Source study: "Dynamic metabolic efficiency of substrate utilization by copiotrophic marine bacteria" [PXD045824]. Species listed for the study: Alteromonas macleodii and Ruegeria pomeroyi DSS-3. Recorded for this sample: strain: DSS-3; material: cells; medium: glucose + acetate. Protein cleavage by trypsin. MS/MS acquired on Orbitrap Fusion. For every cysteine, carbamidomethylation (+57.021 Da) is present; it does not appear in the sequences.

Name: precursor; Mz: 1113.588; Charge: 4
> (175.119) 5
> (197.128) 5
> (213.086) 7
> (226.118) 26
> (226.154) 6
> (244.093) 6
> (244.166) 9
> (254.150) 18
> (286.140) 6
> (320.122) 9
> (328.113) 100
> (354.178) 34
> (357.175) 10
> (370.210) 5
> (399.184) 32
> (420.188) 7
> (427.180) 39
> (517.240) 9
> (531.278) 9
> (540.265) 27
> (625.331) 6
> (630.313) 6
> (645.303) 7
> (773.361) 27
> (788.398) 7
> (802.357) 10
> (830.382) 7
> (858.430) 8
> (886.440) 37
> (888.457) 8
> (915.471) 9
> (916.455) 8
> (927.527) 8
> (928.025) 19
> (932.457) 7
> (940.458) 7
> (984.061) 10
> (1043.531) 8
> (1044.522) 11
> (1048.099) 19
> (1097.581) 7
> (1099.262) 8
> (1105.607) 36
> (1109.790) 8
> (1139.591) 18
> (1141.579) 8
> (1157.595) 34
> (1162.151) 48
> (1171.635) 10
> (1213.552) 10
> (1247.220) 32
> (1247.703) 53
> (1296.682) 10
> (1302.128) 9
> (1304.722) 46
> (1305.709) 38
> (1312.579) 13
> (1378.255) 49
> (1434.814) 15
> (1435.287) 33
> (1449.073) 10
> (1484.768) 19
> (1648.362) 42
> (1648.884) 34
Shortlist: {"ASLPQQYQQLPDDVLFDGILDQLVQQTLLKQQQKGETPK": "99%"}
Chemical formula: C198H320N52O64
Share of listed intensity explained: 58%
Bond coverage: 17 of 38
Taxon: Ruegeria pomeroyi
Measured neutral mass: 4450.323 Da
Peak assignments:
- y(2)-H2O, 226.154
- y(2), 244.166
- b(3)-H2O, 254.150
- DGI internal, 286.140
- FDG internal, 320.122
- PDD internal, 328.113
- PQQ internal, 354.178
- LDQ internal, 357.175
- QQL internal, 370.210
- QQY internal, 420.188
- PDDV internal, 427.180
- PQQY internal, 517.240
- y(5), 531.278
- PDDVL internal, 540.265
- b(6), 625.331
- PQQYQ internal, 645.303
- PQQYQQ internal, 773.361
- b(7), 788.398
- a(8), 888.457
- b(8), 916.455
- y(16)(2+), 927.527
- y(17)(2+), 984.061
- b(9), 1044.522
- y(18)(2+), 1048.099
- y(19)(2+), 1105.607
- b(10)-H2O, 1139.591
- b(10), 1157.595
- y(20)(2+), 1162.151
- y(10), 1171.635
- y(22)(2+), 1247.220
- y(23)(2+), 1304.722
- y(24)(2+), 1378.255
- y(25)(2+), 1434.814